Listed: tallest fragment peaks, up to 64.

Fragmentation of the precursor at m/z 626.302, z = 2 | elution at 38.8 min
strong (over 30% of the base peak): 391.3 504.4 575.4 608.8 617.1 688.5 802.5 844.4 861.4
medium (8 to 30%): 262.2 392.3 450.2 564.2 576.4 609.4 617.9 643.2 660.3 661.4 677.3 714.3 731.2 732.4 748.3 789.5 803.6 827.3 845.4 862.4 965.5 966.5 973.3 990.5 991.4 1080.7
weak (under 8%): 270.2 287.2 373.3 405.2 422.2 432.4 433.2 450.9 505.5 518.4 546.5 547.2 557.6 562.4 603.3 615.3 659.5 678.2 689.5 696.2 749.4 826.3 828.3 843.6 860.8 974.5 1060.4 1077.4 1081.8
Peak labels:
262.2 → y2
391.3 → y3
504.4 → y4
575.4 → y5
688.5 → y6
802.5 → y7
965.5 → y8
1080.7 → y9
287.2 → b3
450.2 → b4
564.2 → b5
677.3 → b6
748.3 → b7
861.4 → b8
990.5 → b9
1077.4 → b10
270.2 → b3-NH3
547.2 → b5-NH3
660.3 → b6-NH3
844.4 → b8-NH3
1060.4 → b10-NH3
422.2 → a4
617.1 → prec-H2O^2
392.3 → y3 iso1
505.5 → y4 iso1
576.4 → y5 iso1
661.4 → b6-NH3 iso1
678.2 → b6 iso1
689.5 → y6 iso1
749.4 → b7 iso1
803.6 → y7 iso1
845.4 → b8-NH3 iso1
862.4 → b8 iso1
966.5 → y8 iso1
991.4 → b9 iso1
1081.8 → y9 iso1
Assignment: GNDYNLAIESR
Estimated probability: 99%
Modifications: none; Theoretical neutral mass: 1250.5891 Da; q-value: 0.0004; Order not shown by the fragments: G1-N2

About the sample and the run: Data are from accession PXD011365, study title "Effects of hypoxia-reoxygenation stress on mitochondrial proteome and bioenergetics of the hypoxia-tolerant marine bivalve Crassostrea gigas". The sample derives from Magallana gigas. Proteolytic enzyme: trypsin. Fragmentation type: CID. Fragments were measured at unit resolution, so match them within 0.5 m/z.